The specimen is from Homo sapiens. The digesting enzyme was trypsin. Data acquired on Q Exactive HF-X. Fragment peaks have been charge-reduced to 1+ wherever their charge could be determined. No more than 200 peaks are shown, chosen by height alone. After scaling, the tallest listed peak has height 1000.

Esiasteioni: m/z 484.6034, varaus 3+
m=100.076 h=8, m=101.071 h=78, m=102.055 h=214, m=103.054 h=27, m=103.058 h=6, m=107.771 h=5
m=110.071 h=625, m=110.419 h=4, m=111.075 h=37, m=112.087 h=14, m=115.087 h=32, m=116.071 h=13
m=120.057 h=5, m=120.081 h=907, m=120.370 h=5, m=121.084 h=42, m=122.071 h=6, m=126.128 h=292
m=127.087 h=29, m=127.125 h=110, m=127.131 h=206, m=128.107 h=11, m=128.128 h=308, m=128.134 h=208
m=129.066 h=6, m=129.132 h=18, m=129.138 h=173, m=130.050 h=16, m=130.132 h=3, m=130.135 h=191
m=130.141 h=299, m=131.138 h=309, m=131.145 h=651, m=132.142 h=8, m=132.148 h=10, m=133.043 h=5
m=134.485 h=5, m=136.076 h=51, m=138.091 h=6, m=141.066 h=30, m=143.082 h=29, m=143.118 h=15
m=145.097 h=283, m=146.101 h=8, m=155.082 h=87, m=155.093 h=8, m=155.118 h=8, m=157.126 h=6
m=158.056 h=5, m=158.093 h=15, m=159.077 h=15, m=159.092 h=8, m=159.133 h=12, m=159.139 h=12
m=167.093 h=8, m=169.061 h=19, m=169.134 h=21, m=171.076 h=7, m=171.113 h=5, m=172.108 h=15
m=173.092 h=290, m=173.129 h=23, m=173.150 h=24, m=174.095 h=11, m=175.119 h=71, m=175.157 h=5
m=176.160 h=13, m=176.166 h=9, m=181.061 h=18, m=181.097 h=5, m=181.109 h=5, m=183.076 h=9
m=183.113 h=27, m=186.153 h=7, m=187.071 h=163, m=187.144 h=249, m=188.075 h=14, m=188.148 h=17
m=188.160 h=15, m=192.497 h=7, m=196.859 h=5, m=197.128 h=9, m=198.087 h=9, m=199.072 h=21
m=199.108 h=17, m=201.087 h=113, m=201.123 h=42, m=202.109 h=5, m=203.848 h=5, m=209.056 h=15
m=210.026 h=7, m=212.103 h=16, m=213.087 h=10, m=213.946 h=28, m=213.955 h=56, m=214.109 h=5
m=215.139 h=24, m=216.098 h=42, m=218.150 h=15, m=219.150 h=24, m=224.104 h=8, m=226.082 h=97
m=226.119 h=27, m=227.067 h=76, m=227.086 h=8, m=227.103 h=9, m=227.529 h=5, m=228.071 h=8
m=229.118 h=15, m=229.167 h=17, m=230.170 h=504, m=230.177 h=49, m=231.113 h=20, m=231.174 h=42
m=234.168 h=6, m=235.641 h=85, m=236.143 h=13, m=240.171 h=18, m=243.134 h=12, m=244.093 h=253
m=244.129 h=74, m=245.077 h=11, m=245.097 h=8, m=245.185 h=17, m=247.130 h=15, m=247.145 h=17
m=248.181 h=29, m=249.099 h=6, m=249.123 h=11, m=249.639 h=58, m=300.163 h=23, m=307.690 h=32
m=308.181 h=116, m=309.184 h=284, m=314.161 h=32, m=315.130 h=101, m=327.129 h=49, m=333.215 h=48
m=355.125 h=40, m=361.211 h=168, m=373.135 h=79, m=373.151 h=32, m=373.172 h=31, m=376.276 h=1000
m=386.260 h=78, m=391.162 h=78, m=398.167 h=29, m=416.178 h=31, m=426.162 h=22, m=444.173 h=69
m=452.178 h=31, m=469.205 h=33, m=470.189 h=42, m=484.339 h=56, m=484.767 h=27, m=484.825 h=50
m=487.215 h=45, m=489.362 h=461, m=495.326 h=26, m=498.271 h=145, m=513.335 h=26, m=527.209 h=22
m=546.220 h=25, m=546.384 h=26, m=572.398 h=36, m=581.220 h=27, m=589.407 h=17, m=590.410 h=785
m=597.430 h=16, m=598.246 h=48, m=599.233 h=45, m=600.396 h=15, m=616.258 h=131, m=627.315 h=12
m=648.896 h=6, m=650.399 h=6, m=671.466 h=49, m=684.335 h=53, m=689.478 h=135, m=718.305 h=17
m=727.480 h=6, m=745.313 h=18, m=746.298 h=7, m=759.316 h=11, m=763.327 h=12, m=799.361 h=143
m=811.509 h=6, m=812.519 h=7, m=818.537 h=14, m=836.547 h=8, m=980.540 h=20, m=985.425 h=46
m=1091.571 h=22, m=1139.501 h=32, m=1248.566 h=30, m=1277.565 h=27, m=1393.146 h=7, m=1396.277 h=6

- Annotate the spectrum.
  376.276 y1+, 489.362 y2+, 245.185 y2++, 590.410 y3+, 689.478 y4+, 836.547 y5+, 173.092 b2+, 244.129 b3+, 373.172 b4+, 487.215 b5+, 616.258 b6+, 763.327 b7+, 572.398 y3-H2O+, 671.466 y4-H2O+, 818.537 y5-H2O+, 155.082 b2-H2O+, 226.119 b3-H2O+, 469.205 b5-H2O+, 470.189 b5-NH3+, 598.246 b6-H2O+, 599.233 b6-NH3+, 745.313 b7-H2O+, 746.298 b7-NH3+, 145.097 a2+, 115.087 internal AA-CO, 143.082 internal AA, 173.129 internal VT-CO, 183.076 internal AE-H2O, 183.113 internal VT-H2O, 187.144 internal TL-CO, 197.128 internal TL-H2O, 201.087 internal AE, 201.123 internal VT, 215.139 internal TL, 216.098 internal EN-CO, 219.150 internal FV-CO, 226.082 internal EN-H2O, 244.093 internal EN, 247.145 internal FV, 315.130 internal AEN, 355.125 internal ENE-H2O, 373.135 internal ENE, 373.151 internal NEF-H2O, 391.162 internal NEF, 444.173 internal AENE, 102.055 immonium E, 120.081 immonium F, 230.170 whole tag, 126.128 reporter ion, 127.125 reporter ion, 127.131 reporter ion, 128.128 reporter ion, 128.134 reporter ion, 129.132 reporter ion, 129.138 reporter ion, 130.132 reporter ion, 130.135 reporter ion, 130.141 reporter ion, 131.138 reporter ion, 131.145 reporter ion, 103.058 immonium E isotope, 121.084 immonium F isotope, 132.142 reporter ion isotope, 132.148 reporter ion isotope, 146.101 a2+ isotope, 174.095 b2+ isotope, 188.148 internal TL-CO isotope, 227.086 internal EN-H2O isotope, 231.174 whole tag isotope, 245.097 internal EN isotope

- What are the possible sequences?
  TAAENEFVTLK(tmt), probability 0.99

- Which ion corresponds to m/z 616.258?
  The ion b6+ accounts for m/z 616.258: the first 6 residues (TAAENE), charge 1+.

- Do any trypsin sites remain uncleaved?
  Zero missed sites.